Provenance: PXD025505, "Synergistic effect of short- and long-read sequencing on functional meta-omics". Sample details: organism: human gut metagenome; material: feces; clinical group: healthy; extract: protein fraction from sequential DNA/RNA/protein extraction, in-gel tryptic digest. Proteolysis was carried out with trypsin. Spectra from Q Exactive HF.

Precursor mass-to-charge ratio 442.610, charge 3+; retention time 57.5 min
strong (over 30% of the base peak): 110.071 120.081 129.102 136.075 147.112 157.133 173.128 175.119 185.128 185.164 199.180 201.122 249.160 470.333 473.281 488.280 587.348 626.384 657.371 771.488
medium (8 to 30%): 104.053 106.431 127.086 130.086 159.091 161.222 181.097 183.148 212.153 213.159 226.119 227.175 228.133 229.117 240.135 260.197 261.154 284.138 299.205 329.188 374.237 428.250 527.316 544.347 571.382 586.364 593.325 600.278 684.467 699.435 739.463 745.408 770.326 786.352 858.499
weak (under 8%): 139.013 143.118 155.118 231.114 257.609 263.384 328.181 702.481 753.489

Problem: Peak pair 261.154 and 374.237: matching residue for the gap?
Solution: The spacing comes out at 113.083. That corresponds to leucine or isoleucine (L/I), residue mass 113.084.

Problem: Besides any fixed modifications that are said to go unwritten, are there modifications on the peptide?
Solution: None.

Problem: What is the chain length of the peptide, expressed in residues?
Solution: The peptide has 13 residues.

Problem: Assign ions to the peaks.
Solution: 147.112: y1 | 261.154: y2 | 374.237: y3 | 488.280: y5 | 587.348: y6 | 428.250: b4 | 527.316: b5 | 626.384: b6 | 739.463: b7 | 129.102: y1-H2O | 130.086: y1-NH3

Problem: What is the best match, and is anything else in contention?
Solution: KADLVVLVGGLNK
Confidence in the match: 99%

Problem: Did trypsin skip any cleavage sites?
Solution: 1 found, after K1.

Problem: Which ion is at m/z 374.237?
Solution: The peak at m/z 374.237 is assigned to y3, which represents the last 3 residues (LNK), charge 1+.

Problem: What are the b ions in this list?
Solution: b4, b5, b6 and b7.

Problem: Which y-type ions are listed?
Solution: y1, y2, y3, y5 and y6.